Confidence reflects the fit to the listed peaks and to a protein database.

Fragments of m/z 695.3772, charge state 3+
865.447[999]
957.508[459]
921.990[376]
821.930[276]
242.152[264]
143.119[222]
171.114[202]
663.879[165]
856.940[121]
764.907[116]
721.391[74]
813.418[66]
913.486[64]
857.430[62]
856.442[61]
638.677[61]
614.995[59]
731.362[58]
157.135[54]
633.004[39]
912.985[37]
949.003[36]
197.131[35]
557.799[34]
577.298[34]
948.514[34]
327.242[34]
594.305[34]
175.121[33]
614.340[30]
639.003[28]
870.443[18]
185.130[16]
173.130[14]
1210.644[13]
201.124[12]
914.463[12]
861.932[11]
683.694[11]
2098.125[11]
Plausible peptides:
1) GLALSNSDVIRQVHNSFAR 99%
PTMs: none
Molecular formula: C89H146N30O28
Matched intensity: 92%
Bond coverage: 12 of 18
Protein match: Ubiquitin carboxyl-terminal hydrolase isozyme L5 (UCHL5, Q9Y5K5)
Protein's organism: Homo sapiens
Residues the ladder does not order: G1-L2, R11-V13, N15-A18
Annotated peaks: {"175.121": "y(1)+", "594.305": "y(5)+", "731.362": "y(6)+", "557.799": "y(9)++", "614.340": "y(10)++", "663.879": "y(11)++", "721.391": "y(12)++", "764.907": "y(13)++", "821.930": "y(14)++", "865.447": "y(15)++", "921.990": "y(16)++", "614.995": "y(16)+++", "957.508": "y(17)++", "638.677": "y(17)+++", "171.114": "b(2)+", "242.152": "b(3)+", "1210.644": "y(10)-NH3+", "813.418": "y(14)-NH3++", "856.442": "y(15)-H2O++", "856.940": "y(15)-NH3++", "912.985": "y(16)-H2O++", "913.486": "y(16)-NH3++", "949.003": "y(17)-NH3++", "143.119": "a(2)+", "157.135": "int. LA-CO", "173.130": "int. LS-CO", "185.130": "int. LA", "201.124": "int. LS"}

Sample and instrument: The sample under study is from Homo sapiens. The protease used was trypsin. The peptide ions were fragmented by HCD.